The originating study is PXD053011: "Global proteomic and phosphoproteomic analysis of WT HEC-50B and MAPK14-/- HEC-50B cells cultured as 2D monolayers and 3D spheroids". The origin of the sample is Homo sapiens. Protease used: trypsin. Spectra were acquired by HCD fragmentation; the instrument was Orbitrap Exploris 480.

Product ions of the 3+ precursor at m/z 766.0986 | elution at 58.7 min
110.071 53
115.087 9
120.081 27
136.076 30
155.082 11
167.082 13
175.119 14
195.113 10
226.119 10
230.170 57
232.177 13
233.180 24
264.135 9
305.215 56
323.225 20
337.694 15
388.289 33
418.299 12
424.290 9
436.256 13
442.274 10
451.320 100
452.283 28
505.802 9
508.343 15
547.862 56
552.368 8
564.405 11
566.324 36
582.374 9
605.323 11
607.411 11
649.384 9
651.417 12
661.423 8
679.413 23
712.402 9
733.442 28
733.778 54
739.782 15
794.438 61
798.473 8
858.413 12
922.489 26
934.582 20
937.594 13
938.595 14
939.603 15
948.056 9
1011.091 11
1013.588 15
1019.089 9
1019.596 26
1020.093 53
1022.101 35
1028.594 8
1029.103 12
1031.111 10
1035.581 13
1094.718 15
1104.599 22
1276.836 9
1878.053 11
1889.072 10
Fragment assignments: 451.320 (y1); 1094.718 (y4); 547.862 (y4++); 452.283 (b1); 566.324 (b2); 679.413 (b3); 794.438 (b4); 922.489 (b5); 1035.581 (b6); 582.374 (y5-H3PO4++); 1276.836 (y6-H3PO4); 1104.599 (b7-H3PO4); 424.290 (a1); 651.417 (a3); 733.442 (precursor-H3PO4+++); 120.081 (Imm-F); 305.215 (cleaved tag); 733.778 (precursor-H3PO4+++ isotope)
First choice: [TMTpro]-FNIDQIS[Phospho]PNK[TMTpro]K[TMTpro]
Probability: 99%
Also possible: nothing close
Modifications: a TMTpro tag on the N-terminus, phosphorylation on S7, a TMTpro tag on K10 and a TMTpro tag on K11 | Precursor error: -3.0 ppm | Share of listed intensity explained: 44% | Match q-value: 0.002 | Protein match: Caspase-4 (CASP4, P49662) | Protein positions: 77-87 | Taxon: Homo sapiens | Neutral mass: 2295.274 Da